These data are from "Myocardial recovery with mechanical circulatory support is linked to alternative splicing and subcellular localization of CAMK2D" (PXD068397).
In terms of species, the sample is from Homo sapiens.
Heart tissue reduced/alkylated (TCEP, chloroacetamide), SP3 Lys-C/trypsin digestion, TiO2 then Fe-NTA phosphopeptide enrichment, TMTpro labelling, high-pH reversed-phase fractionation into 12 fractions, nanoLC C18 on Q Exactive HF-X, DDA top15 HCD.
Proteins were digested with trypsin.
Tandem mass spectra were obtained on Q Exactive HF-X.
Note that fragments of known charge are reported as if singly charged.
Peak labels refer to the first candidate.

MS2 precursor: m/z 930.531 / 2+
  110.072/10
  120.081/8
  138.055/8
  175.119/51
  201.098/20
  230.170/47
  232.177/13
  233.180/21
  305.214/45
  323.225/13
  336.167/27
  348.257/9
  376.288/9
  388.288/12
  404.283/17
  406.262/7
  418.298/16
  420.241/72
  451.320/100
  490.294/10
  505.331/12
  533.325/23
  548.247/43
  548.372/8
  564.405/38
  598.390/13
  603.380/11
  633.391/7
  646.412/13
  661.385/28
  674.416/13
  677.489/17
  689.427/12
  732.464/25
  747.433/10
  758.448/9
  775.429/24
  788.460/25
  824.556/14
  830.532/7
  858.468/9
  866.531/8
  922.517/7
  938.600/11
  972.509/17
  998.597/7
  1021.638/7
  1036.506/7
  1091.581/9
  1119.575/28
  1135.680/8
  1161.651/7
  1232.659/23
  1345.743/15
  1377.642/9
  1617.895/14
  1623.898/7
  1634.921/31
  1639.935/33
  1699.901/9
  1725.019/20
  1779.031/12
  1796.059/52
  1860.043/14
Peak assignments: {"451.320": "y1", "564.405": "y2", "677.489": "y3", "824.556": "y4", "938.600": "y5", "420.241": "b1", "533.325": "b2", "661.385": "b3", "775.429": "b4", "1036.506": "b6", "1021.638": "y6-CH4SO", "1135.680": "y7-CH4SO", "858.468": "b5-CH4SO", "972.509": "b6-CH4SO", "1119.575": "b7-CH4SO", "1232.659": "b8-CH4SO", "1345.743": "b9-CH4SO", "505.331": "a2", "633.391": "a3", "747.433": "a4", "120.081": "F immonium", "305.214": "whole tag"}
ID: [TMTpro]-DIQNM[Oxidation]NFLLK[TMTpro], 0.99
Intensity explained: 42%; From protein: Kinectin (KTN1, Q86UP2); Precursor neutral mass: 1859.047 Da